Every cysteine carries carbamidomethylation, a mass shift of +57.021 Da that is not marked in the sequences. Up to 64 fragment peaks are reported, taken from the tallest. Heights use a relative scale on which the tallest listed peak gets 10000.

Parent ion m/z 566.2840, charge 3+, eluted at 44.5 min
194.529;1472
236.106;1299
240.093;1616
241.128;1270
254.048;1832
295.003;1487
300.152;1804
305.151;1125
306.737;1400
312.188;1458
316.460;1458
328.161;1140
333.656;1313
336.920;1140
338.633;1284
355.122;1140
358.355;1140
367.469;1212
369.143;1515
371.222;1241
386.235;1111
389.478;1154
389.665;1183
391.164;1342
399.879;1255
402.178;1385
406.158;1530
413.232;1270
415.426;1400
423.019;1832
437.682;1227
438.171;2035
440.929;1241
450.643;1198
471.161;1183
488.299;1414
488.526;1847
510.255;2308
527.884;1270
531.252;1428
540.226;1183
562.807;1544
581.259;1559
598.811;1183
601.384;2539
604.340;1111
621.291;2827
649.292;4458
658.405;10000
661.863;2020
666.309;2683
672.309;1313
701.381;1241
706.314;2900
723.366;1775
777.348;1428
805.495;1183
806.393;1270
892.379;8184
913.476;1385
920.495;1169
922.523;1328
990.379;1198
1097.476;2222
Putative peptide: AYREEQDFGIEIVK 90%
Formula: C76H117N19O25; Calculated monoisotopic mass: 1695.8468 Da; Explained intensity: 37%; Cleavages seen: 6 of 13; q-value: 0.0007; From protein: Protein cereblon (CRBN, Q96SW2); Protein positions: 143-156; Protein's organism: Homo sapiens; Stretches of unproven order: A1-E5, E11-K14
Assigned peaks: 658.405 = y6+, 892.379 = b7+, 649.292 = b5+, 621.291 = a5+, 601.384 = y5+, 438.171 = b7-NH3++, 300.152 = internal-GIE, 723.366 = y12-NH3++, 777.348 = b6+, 488.299 = y4+, 413.232 = internal-GIEI, 437.682 = b7-H2O++, 540.226 = b9-NH3++, 805.495 = y7+, 920.495 = y8+

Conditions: Species sampled: Homo sapiens. Sample details: strain: FreeStyle 293-F; material: cells; treatment: GIP (1-42); dose: 1 µM; time: 10 min. Protein cleavage by trypsin.